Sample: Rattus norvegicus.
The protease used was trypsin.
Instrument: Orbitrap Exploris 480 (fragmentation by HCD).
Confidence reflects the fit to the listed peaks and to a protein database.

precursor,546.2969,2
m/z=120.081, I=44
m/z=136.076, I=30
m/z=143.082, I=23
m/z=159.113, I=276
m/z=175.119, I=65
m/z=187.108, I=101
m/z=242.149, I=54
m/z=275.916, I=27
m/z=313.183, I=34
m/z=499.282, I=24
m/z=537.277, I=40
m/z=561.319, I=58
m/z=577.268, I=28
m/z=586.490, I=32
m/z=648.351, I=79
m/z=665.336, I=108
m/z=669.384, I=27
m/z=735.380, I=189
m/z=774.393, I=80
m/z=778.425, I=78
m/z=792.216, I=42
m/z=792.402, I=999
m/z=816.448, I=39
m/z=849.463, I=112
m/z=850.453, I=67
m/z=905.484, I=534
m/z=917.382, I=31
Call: SVIGSSC[Propionamide]VIR
How sure: 70%
Observed mass: 1090.579 Da
Matched peaks: 159.113 [a2], 175.119 [y1], 187.108 [b2], 561.319 [y4], 648.351 [y5], 735.380 [y6], 774.393 [y7-H2O], 792.402 [y7], 905.484 [y8]